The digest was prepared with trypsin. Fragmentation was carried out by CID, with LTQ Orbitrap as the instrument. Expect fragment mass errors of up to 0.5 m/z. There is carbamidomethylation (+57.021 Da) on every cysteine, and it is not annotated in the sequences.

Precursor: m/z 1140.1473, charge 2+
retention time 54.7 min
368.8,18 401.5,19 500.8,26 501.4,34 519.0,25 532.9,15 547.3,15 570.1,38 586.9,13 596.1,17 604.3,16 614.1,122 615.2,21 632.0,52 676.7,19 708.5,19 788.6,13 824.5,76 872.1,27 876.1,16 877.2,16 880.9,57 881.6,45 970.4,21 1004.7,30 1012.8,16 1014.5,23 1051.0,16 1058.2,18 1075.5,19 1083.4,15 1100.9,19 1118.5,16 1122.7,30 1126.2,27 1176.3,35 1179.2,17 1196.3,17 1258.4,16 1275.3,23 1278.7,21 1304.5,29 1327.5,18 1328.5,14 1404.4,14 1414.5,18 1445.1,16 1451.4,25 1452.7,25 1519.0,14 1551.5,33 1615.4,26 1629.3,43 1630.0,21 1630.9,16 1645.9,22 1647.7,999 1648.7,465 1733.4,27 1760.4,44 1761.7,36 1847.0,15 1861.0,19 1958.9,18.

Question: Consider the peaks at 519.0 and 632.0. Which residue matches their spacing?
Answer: The observed gap, 113.0, agrees with the residue mass of leucine or isoleucine (L/I), 113.1.

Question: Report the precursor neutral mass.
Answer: Result 2278.280 Da; calc: (m/z − 1.00728) × 2.

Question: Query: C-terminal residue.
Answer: Lysine (K).

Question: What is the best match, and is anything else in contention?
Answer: GGGTFVIPVFQTAKELSLLSSK
Estimated probability: 99%

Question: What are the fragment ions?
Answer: y15 = 1647.7, y15 isotope = 1648.7, b7-H2O = 614.1, y15^2 = 824.5, y16^2 = 880.9, b7 = 632.0, y12 = 1304.5, b6 = 519.0, y13 = 1451.4, b13 = 1275.3, b16 = 1645.9, b7-H2O isotope = 615.2, b19 = 1958.9